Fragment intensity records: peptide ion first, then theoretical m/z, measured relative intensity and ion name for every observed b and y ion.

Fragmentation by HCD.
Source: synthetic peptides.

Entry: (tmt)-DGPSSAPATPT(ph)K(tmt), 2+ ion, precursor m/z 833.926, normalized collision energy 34
345.197 61 b1
376.276 81 y1
402.219 19 b2
586.303 11 b4
654.343 8 y3
673.335 46 b5
744.373 100 b6
912.462 23 b8
1013.510 64 b9

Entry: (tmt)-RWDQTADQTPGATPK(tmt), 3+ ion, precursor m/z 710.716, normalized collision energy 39
237.168 7 y2^2
344.192 26 b3^2
376.276 17 y1
386.271 4 b1
400.247 9 y6^2
408.222 4 b4^2
450.771 1 y7^2
458.746 6 b5^2
473.328 100 y2
494.264 6 b6^2
551.778 90 b7^2
572.351 1 b2
574.376 14 y3
615.807 30 b8^2
645.413 7 y4
666.331 9 b9^2
687.378 13 b3
702.435 16 y5
743.368 3 b11^2
778.886 1 b12^2
799.488 33 y6
815.436 1 b4
900.535 2 y7
987.521 2 b6
1102.548 12 b7
1230.606 3 b8
1331.654 2 b9

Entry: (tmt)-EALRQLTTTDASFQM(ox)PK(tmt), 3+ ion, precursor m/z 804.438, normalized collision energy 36
237.168 7 y2^2
310.686 1 y3^2
350.221 5 b4^2
359.213 7 b1
376.276 21 y1
414.250 3 b5^2
430.250 3 b2
470.793 3 b6^2
473.328 100 y2
521.316 4 b7^2
543.334 4 b3
571.840 4 b8^2
620.364 10 y3
622.364 5 b9^2
679.878 89 b10^2
699.435 3 b4
715.396 22 b11^2
748.422 7 y4
758.912 38 b12^2
832.446 19 b13^2
895.491 4 y5
896.476 36 b14^2
940.578 3 b6
969.993 4 b15^2
982.523 3 y6
1041.625 2 b7
1053.560 6 y7
1142.673 2 b8
1243.721 2 b9
1358.748 13 b10
1429.785 4 b11
1516.817 5 b12
1663.885 4 b13
1791.944 2 b14

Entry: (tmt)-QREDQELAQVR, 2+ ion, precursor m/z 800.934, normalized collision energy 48
175.119 100 y1
274.187 16 y2
358.229 31 b1
402.246 5 y3
443.733 14 b5^2
473.283 10 y4
508.254 55 b6^2
514.330 12 b2
564.796 19 b7^2
586.367 20 y5
600.315 7 b8^2
643.372 6 b3
664.344 4 b9^2
715.410 4 y6
758.399 45 b4
843.468 31 y7
886.458 7 b5
958.495 9 y8
1015.501 15 b6
1087.538 4 y9
1128.585 7 b7